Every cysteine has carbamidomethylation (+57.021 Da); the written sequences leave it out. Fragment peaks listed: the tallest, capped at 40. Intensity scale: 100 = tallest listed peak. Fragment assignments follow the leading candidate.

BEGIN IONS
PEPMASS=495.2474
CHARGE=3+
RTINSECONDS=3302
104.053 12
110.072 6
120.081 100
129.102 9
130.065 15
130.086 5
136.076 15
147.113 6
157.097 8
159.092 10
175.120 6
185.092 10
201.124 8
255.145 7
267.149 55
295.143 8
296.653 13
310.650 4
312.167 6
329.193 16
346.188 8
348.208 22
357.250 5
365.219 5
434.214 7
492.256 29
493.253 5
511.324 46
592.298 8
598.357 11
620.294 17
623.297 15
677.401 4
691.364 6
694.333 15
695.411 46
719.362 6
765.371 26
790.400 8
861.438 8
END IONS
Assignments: 175.120 (y1 +R), 329.193 (y3 +GP), 492.256 (y4 +Y), 623.297 (y5 +M), 694.333 (y6 +A), 765.371 (y7 +A), 434.214 (b3 +YRN), 620.294 (b4 +W), 310.650 (b4(2+)), 719.362 (b5 +V), 790.400 (b6 +A), 861.438 (b7 +A), 255.145 (y2-NH3), 312.167 (y3-NH3), 592.298 (a4), 691.364 (a5), 104.053 (imm M), 136.076 (imm Y), 159.092 (imm W)
Best match: YRNWVAAMYGPR 0.99
Theoretical neutral mass: 1482.7190 Da | Precursor mass error: +0.9 ppm | Protein's organism: Myxococcus xanthus | Observed mass: 1482.720 Da | Order not shown by the fragments: Y1-N3, G10-P11
Probably mixed in: FFPSPGPLK/2 at m/z 495.28, with 147.113 (y1), 295.143 (b2), 357.250 (y3), 511.324 (y5), 598.357 (y6), 695.411 (y7)

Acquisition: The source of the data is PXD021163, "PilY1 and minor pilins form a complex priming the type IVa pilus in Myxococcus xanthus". The sample originates from Myxococcus xanthus DK 1622. Conditions of this sample: strain: DK1622 derivative. Protein digestion was performed with trypsin. The spectra were recorded on Q Exactive.